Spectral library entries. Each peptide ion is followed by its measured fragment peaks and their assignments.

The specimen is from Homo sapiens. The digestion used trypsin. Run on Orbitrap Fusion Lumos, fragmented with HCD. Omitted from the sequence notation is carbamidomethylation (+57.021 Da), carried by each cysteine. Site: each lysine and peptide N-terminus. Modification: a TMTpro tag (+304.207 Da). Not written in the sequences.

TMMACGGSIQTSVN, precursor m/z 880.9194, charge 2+
178.400 / 4; 178.406 / 100; 178.413 / 27; 178.416 / 5; 187.108 / 1; 199.791 / 1; 212.103 / 2; 213.087 / 1; 218.058 / 1; 230.114 / 2
232.129 / 2 (y(2)); 242.150 / 2; 255.135 / 1; 261.388 / 1; 264.097 / 2; 305.215 / 2 (intact tag); 344.102 / 2; 370.194 / 3; 392.011 / 1; 404.706 / 2
431.501 / 1; 433.215 / 2; 450.208 / 2; 470.815 / 1; 478.720 / 1; 507.233 / 1; 536.748 / 1; 537.304 / 3 (b(2)); 541.740 / 1; 573.163 / 1
598.282 / 1; 621.870 / 1; 633.431 / 1; 668.343 / 7 (b(3)); 709.784 / 1; 737.395 / 2; 739.380 / 11 (b(4)); 848.738 / 1; 899.412 / 5 (b(5)); 929.155 / 2
956.429 / 1 (b(6)); 1013.453 / 4 (b(7)); 1072.492 / 2 (a(8)); 1082.474 / 11 (b(8)-H2O); 1100.485 / 15 (b(8)); 1185.578 / 3 (a(9)); 1195.558 / 3 (b(9)-H2O); 1213.569 / 7 (b(9)); 1341.624 / 3 (b(10)); 1392.063 / 2
1456.505 / 1; 1602.840 / 2; 1760.755 / 1
P(correct): 99%

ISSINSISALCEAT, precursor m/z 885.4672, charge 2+
173.092 / 6 (y(2)-H2O); 178.407 / 100; 178.413 / 11; 199.071 / 6; 230.170 / 18; 233.180 / 7; 262.086 / 10; 270.145 / 10; 274.122 / 9; 284.124 / 9
290.080 / 32; 305.214 / 14 (intact tag); 344.222 / 6; 361.117 / 22 (int CEA); 384.188 / 5; 388.288 / 10; 403.164 / 6 (int LCE); 410.248 / 10; 418.299 / 21 (b(1)); 444.759 / 35
451.320 / 45; 453.765 / 39; 462.166 / 5 (y(4)-H2O); 480.175 / 6 (y(4)); 487.797 / 5; 501.301 / 18; 505.330 / 7 (b(2)); 510.307 / 7; 535.812 / 13; 536.304 / 14
538.352 / 32; 544.817 / 29; 553.822 / 16; 574.351 / 6 (b(3)-H2O); 580.336 / 9; 581.293 / 9; 592.363 / 18 (b(3)); 605.395 / 6; 651.399 / 8; 653.326 / 7
656.336 / 11; 677.452 / 6 (a(4)); 685.420 / 51; 687.436 / 5 (b(4)-H2O); 705.446 / 36 (b(4)); 814.462 / 5; 819.489 / 36 (b(5)); 831.936 / 5; 849.479 / 5; 867.489 / 18
874.341 / 8; 878.526 / 5 (a(6)); 888.510 / 34 (b(6)-H2O); 906.520 / 53 (b(6)); 973.411 / 10; 991.611 / 6 (a(7)); 1001.592 / 17 (b(7)-H2O); 1019.604 / 26 (b(7)); 1087.494 / 6; 1088.625 / 11 (b(8)-H2O)
1106.635 / 28 (b(8)); 1159.662 / 23 (b(9)-H2O); 1177.673 / 19 (b(9)); 1290.756 / 12 (b(10))
P(correct): 99%

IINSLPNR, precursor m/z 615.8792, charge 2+
175.118 / 6 (y(1)); 178.408 / 100; 178.414 / 2; 199.789 / 2; 212.102 / 4; 229.129 / 2; 230.170 / 10; 233.180 / 3; 272.134 / 2 (y(2)-NH3); 305.214 / 5 (intact tag)
326.182 / 2; 352.160 / 3; 369.187 / 15 (y(3)-NH3); 386.213 / 7 (y(3)); 390.302 / 6 (a(1)); 392.246 / 5; 418.297 / 13 (b(1)); 450.876 / 2; 451.319 / 5; 499.299 / 2 (y(4))
505.327 / 2; 531.381 / 4 (b(2)); 554.915 / 2; 586.329 / 3 (y(5)); 598.386 / 4; 606.872 / 4 (precursor-H2O++); 607.363 / 5 (precursor-NH3++); 628.283 / 2; 633.388 / 6; 645.423 / 4 (b(3))
700.370 / 3 (y(6)); 704.461 / 2 (a(4)); 726.446 / 3; 732.454 / 10 (b(4)); 780.457 / 2; 811.508 / 2; 812.512 / 3; 813.453 / 11 (y(7)); 817.547 / 3 (a(5)); 820.445 / 2
827.527 / 4 (b(5)-H2O); 832.524 / 2; 839.527 / 2; 841.130 / 2; 845.538 / 12 (b(5)); 926.545 / 2; 929.629 / 3; 1000.639 / 3; 1001.584 / 10; 1028.635 / 2
1052.577 / 2; 1053.586 / 3; 1056.595 / 3; 1058.604 / 3; 1068.613 / 7; 1069.609 / 36; 1070.609 / 45; 1073.618 / 30; 1074.623 / 34; 1075.627 / 43
1099.604 / 2; 1100.610 / 3; 1102.618 / 2; 1105.629 / 2
P(correct): 99%